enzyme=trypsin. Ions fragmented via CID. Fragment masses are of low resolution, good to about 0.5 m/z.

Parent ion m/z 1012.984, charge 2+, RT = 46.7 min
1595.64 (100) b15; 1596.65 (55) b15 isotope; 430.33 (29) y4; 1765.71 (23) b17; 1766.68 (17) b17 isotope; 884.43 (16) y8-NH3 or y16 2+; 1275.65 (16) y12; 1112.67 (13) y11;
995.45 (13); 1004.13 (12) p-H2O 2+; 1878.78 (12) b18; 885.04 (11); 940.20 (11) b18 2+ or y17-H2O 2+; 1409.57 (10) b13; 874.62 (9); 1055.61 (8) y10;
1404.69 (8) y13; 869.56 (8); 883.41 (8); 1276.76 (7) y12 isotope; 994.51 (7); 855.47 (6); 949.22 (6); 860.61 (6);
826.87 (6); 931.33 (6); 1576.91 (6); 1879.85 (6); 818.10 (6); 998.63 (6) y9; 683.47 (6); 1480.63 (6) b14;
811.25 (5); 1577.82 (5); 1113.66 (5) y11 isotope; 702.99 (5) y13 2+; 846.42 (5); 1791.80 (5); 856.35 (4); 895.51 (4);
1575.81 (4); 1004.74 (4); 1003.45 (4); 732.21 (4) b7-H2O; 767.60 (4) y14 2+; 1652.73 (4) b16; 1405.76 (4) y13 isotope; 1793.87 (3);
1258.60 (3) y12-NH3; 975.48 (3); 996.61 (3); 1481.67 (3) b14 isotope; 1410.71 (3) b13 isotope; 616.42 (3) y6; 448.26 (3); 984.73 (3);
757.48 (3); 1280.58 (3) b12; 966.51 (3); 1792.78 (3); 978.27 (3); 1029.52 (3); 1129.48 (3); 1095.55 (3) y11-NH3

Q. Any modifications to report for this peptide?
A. Nope.

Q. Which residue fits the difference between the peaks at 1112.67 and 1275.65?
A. Spacing 162.98 -> tyrosine (Y), residue mass 163.06.

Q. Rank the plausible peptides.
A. AGEFSEEYGGPREADGIIK [99%]

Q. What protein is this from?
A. Protein disulfide-isomerase (CGI_10011652, K1Q7T5), residues 100 to 118; the same sequence is also encoded elsewhere (other genes: 4).